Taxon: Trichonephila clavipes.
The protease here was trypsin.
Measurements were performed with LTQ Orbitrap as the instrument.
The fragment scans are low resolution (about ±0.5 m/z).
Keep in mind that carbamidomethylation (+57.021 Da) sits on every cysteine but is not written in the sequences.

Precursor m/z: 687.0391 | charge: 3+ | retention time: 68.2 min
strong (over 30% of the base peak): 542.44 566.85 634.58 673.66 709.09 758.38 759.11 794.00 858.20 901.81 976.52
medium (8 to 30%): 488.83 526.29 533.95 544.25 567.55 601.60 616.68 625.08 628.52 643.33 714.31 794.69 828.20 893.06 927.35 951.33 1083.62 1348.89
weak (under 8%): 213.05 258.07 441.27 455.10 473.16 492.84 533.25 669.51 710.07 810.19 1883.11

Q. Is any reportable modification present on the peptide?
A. No modification to report.

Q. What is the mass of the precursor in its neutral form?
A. With 1.00728 as the proton mass, (m/z − 1.00728) × 3 = 2058.095 Da.

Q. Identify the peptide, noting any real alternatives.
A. SAVSQAVANVRPGSSPAVYAK
ID confidence: 99%

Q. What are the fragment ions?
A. 901.81: y18++ | 976.52: y10 | 709.09: y14++ | 542.44: b11++ | 758.38: y15++ | 794.00: y16++ | 566.85: y11++ | 634.58: y19+++ | 673.66: y13++ | 858.20: y17++ | 927.35: b10 | 616.68: y12++ | 488.83: y10++ | 951.33: y19++ | 544.25: b6 | 643.33: b7 | 526.29: b6-H2O | 1083.62: b11 | 628.52: y19-H2O+++ | 714.31: b8 | 601.60: y18+++ | 258.07: b3 | 473.16: b5 | 1883.11: y19-H2O

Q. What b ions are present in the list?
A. b3, b5, b6, b7, b8, b10 and b11.

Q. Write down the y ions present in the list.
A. y10, y11, y12, y13, y14, y15, y16, y17, y18 and y19.